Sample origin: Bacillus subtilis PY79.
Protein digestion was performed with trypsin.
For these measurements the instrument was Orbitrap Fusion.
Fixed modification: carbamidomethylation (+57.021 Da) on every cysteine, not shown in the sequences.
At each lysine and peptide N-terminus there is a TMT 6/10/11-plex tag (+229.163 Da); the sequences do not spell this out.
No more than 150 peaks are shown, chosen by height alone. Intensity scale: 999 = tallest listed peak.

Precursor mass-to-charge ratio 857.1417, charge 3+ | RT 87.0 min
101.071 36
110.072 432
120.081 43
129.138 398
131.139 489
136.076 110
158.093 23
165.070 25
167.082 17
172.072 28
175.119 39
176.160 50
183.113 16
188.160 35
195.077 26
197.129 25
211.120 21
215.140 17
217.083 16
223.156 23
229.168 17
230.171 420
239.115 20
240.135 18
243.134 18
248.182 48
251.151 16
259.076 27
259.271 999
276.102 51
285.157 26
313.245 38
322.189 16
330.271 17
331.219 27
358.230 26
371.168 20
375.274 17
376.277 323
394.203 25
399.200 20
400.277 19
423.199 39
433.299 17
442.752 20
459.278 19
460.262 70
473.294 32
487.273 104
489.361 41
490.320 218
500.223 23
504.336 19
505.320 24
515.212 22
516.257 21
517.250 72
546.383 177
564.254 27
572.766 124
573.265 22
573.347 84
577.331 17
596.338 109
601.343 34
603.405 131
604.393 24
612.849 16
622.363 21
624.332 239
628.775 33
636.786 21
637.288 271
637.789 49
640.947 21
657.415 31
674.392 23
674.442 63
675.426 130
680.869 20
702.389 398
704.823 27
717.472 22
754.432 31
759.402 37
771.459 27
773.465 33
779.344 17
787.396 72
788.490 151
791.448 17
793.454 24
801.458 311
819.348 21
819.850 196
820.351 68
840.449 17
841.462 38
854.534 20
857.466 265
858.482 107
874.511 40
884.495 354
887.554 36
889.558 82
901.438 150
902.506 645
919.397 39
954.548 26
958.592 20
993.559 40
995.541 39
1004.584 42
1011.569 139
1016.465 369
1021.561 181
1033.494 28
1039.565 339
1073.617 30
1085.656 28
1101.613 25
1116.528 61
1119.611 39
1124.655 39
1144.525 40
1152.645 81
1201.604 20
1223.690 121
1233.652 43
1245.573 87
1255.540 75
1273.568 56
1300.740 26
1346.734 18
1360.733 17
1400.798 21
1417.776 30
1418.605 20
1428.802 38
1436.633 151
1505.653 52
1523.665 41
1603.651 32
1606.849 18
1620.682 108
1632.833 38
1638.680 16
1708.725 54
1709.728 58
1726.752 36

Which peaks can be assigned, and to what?
| m/z | ion |
|---|---|
| 376.277 | y1 |
| 489.361 | y2 |
| 546.383 | y3 |
| 675.426 | y4 |
| 889.558 | y6 |
| 1004.584 | y7 |
| 1119.611 | y8 |
| 1233.652 | y9 |
| 1346.734 | y10 |
| 1417.776 | y11 |
| 331.219 | b1 |
| 460.262 | b2 |
| 573.347 | b3 |
| 702.389 | b4 |
| 801.458 | b5 |
| 902.506 | b6 |
| 1039.565 | b7 |
| 1152.645 | b8 |
| 1223.690 | b9 |
| 657.415 | y4-H2O |
| 884.495 | b6-H2O |
| 1021.561 | b7-H2O |
| 674.392 | a4 |
| 773.465 | a5 |
| 874.511 | a6 |
| 1011.569 | a7 |
| 1124.655 | a8 |
| 322.189 | HIA internal |
| 110.072 | imm(H) |
| 230.171 | tag ion |
| 129.138 | reporter |
| 131.139 | reporter |

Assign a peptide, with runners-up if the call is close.
TELEVTHIAINDDTIEGLK
Match probability: 99%
Probably co-isolated: QEHYNDQEYSDAQM[+15.9949]QLEDAVNALNK/4 at m/z 857.65, with b2 487.273, y2 490.320, y3 603.405, b3 624.332, y4 674.442, b4 787.396, y5 788.490, y6 887.554, b5 901.438, y7 958.592, b6 1016.465, y8 1073.617, b7 1144.525, b8 1273.568, b9 1436.633, b10 1523.665, b12 1709.728